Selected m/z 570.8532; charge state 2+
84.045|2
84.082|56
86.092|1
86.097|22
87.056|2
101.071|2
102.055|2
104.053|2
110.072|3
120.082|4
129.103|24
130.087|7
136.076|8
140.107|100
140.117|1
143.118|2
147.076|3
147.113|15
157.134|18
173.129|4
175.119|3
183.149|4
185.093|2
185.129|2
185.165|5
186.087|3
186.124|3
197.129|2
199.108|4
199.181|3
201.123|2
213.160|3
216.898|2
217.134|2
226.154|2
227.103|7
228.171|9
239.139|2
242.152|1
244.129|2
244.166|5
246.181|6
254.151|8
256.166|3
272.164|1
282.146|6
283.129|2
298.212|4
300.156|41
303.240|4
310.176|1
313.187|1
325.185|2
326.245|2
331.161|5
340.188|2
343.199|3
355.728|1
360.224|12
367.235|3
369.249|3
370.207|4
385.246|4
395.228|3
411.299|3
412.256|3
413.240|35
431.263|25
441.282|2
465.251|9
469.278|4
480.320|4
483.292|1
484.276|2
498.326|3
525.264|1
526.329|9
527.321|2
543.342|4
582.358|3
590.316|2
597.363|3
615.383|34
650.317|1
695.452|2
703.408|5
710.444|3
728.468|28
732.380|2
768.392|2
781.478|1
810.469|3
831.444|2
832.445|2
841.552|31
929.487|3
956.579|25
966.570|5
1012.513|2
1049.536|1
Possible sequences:
- K[+56.0262]DLLK[+56.0262]ANVK, 70%
- [+56.0262]-KDLLK[+56.0262]ANVK, 20%
Same sequence; the site is what is uncertain.
Protein match: Malate dehydrogenase, cytoplasmic (MDH1, P40925)
Protein positions: 99-107
Peaks accounted for (best match): 147.113 (y1); 246.181 (y2); 360.224 (y3); 431.263 (y4); 615.383 (y5); 728.468 (y6); 841.552 (y7); 956.579 (y8); 300.156 (b2); 413.240 (b3); 526.329 (b4); 710.444 (b5); 355.728 (b5++); 781.478 (b6); 129.103 (y1-H2O); 130.087 (y1-NH3); 228.171 (y2-H2O); 343.199 (y3-NH3); 282.146 (b2-H2O); 283.129 (b2-NH3); 395.228 (b3-H2O); 157.134 (a1); 272.164 (a2); 385.246 (a3); 498.326 (a4); 186.087 (int(AN)); 256.166 (int(K[+56.0262]A)); 298.212 (int(LK[+56.0262])); 369.249 (int(LK[+56.0262]A)); 370.207 (int(K[+56.0262]AN)); 411.299 (int(LLK[+56.0262])); 469.278 (int(K[+56.0262]ANV)); 483.292 (int(LK[+56.0262]AN)); 84.082 (K-NH3 immonium); 86.097 (L/I immonium); 87.056 (N immonium)

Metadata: The sample was prepared from Homo sapiens. Sample details: strain: U2OS; material: cells (histone gel bands from total extract). Proteins were subjected to digestion with trypsin. Spectra were recorded on Q Exactive HF using HCD fragmentation.